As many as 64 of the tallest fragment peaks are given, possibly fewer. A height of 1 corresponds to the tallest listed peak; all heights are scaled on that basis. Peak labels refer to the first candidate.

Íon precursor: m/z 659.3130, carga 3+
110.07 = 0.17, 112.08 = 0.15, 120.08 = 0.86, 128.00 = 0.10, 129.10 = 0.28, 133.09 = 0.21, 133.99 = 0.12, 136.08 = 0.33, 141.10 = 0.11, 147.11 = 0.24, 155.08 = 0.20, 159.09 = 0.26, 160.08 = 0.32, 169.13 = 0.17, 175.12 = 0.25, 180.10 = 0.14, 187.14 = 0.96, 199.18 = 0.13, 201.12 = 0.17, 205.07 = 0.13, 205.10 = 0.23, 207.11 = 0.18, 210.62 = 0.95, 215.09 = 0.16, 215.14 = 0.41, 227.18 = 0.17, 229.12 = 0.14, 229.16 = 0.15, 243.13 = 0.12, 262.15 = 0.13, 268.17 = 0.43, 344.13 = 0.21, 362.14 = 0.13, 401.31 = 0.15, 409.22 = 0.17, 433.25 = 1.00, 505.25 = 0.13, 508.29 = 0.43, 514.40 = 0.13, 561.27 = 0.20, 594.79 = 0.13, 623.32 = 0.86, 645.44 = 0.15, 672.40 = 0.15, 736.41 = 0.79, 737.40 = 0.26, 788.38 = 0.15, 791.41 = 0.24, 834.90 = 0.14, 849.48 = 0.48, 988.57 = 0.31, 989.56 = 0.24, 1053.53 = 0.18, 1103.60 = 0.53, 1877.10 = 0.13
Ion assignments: 175.12 (y1 +R), 262.15 (y2 +S), 409.22 (y3 +F), 508.29 (y4 +V), 623.32 (y5 +D), 736.41 (y6 +I), 849.48 (y7 +I), 1053.53 (y9 +GM[+15.9949]), 362.14 (b3 +MTE), 215.09 (b2-H2O), 344.13 (b3-H2O), 205.10 (a2), 120.08 (Imm-F)
Match: MTELETAM[+15.9949]GM[+15.9949]IIDVFSR (99%)
Matched intensity: 31% | Measured neutral mass: 1974.917 Da | Residues the ladder does not order: M1-E3, L4-M8, G9-M10

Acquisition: Sample species: Homo sapiens. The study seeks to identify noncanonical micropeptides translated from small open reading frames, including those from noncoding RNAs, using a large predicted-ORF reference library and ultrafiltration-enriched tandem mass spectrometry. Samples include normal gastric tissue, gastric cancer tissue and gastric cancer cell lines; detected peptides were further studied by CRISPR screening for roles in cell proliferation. Tissue or cells lysed in urea/thiourea/CHAPS buffer, sequential ultrafiltration (30, 10, 3 kDa); 3–10 kDa and <3 kDa fractions trypsin digested; nano C18 LC, data-dependent MS/MS on Orbitrap, Mascot search against ORF library. The protease used was trypsin. The instrument was Orbitrap Fusion Lumos.